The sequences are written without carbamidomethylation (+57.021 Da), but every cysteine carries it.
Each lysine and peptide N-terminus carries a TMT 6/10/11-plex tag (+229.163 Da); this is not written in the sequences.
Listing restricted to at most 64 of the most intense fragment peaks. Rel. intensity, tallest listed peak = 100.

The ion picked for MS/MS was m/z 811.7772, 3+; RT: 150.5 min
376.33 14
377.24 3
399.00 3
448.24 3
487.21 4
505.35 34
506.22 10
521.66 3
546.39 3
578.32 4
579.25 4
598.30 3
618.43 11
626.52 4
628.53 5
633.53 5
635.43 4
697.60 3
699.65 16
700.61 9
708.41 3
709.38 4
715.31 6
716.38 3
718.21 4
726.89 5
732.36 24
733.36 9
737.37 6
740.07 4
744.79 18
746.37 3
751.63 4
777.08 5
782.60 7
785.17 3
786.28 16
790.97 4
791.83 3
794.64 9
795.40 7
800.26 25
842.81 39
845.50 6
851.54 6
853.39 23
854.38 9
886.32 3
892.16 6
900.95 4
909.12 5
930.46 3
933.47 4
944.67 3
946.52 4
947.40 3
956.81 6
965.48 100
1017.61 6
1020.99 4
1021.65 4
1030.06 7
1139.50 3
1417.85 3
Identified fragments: 376.33 -> y1 | 505.35 -> y2 | 618.43 -> y3 | 732.36 -> y4 | 845.50 -> y5 | 946.52 -> y6 | 1017.61 -> y7 | 633.53 -> y9^2 | 790.97 -> y12^2 | 448.24 -> b2 | 853.39 -> b5 | 1021.65 -> b7 | 635.43 -> b9^2 | 744.79 -> b11^2 | 794.64 -> b12^2 | 851.54 -> b13^2 | 965.48 -> b15^2 | 842.81 -> b13-H2O^2 | 786.28 -> b12-H2O^2 or b12-NH3^2 | 506.22 -> y2 13C | 733.36 -> y4 13C | 854.38 -> b5 13C
Sequence: FAEYLPAM[Oxidation]TFATLNIEK 99%
Modified residues: oxidation on M8
Theoretical neutral mass: 2432.3067 Da
Precursor error: +1.3 ppm
Matched intensity: 63%
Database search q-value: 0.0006
Protein match: Narbonolide/10-deoxymethynolide synthase PikA1 (PAPYR_8948, A0ABQ8U9J5)
Position in protein: 4347-4363
Protein's organism: Paratrimastix pyriformis
Neutral mass: 2432.310 Da

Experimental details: Sampled organism(s): Paratrimastix pyriformis. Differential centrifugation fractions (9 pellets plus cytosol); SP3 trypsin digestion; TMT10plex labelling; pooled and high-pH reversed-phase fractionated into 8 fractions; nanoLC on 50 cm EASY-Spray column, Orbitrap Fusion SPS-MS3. Proteins were digested with trypsin. Peptides were fragmented with CID and the spectra were recorded on Orbitrap Fusion. Fragment m/z values are accurate only to about 0.5.